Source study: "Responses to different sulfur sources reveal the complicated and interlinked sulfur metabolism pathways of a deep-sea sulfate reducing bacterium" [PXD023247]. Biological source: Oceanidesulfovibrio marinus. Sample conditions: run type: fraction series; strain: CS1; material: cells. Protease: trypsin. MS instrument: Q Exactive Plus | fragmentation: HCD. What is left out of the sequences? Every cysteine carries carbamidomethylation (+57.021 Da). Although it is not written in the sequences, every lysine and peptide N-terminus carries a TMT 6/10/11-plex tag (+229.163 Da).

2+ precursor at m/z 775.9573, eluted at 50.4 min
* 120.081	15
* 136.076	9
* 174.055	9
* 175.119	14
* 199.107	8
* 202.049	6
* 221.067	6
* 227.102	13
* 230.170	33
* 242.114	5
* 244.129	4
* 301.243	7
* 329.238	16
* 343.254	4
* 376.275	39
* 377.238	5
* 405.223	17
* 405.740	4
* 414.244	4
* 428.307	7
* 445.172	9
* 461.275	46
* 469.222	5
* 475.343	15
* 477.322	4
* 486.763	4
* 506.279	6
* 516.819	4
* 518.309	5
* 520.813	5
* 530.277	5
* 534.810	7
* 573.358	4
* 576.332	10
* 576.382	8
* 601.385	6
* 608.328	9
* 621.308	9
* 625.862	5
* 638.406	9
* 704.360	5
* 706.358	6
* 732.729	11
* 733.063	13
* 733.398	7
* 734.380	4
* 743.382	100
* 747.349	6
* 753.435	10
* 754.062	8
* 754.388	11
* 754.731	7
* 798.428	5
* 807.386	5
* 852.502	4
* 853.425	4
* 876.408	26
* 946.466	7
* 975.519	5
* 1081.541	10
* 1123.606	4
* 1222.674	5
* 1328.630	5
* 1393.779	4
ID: VVGLMMDVTK (prob. 0.90)
PTMs: only the fixed ones
Molecular formula: C63[13C]8H125N13[15N]2O18S2
Mass error: +1.5 ppm
Share of listed intensity explained: 18%
Order not fixed by the main ion series: G3-D7
Marked peaks: 230.170 tag ion, 301.243 a(1)+, 329.238 b(1)+, 376.275 y(1)+, 428.307 b(2)+, 477.322 y(2)+, 975.519 b(7)+, 1123.606 y(8)+, 1222.674 y(9)+
Another precursor seems to contribute: FEAEFLDFM[+15.9949]R [z=2] - 175.119 y(1)+, 469.222 y(3)+, 506.279 b(2)+, 706.358 b(4)+, 853.425 b(5)+, 1081.541 b(7)+